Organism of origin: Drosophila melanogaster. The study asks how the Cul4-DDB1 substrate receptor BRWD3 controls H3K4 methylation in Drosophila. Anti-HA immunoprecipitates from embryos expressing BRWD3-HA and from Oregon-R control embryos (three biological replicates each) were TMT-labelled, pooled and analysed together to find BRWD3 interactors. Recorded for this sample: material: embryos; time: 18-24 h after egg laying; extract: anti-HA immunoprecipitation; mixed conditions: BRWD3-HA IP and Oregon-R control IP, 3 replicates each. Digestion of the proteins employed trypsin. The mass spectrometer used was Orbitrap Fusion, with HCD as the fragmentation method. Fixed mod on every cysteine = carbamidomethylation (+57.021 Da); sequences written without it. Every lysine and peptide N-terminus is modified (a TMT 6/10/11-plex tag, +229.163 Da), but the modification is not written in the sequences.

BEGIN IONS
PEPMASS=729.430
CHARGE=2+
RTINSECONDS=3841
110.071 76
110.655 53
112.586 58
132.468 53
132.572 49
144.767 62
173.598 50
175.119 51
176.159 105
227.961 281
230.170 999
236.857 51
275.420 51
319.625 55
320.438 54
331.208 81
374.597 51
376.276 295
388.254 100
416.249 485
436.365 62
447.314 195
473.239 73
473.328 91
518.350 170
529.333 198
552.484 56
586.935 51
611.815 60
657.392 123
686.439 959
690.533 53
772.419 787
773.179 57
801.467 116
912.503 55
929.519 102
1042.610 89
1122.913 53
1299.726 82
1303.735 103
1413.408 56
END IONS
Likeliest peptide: WLQDPAAAK
Certainty: confident
Competing matches: n/a
PTMs: only the fixed ones | Formula: C62[13C]8H110N14[15N]2O17 | Monoisotopic mass: 1456.8444 Da | Matched intensity: 70% | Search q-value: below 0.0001 | Measured neutral mass: 1456.845 Da | Residues whose order the peaks leave open: P5-A6
Peak annotations: 230.170 whole tag, 376.276 y1, 388.254 a1, 416.249 b1, 447.314 y2, 518.350 y3, 529.333 b2, 657.392 b3, 686.439 y5, 772.419 b4, 801.467 y6, 912.503 y7-NH3, 929.519 y7, 1042.610 y8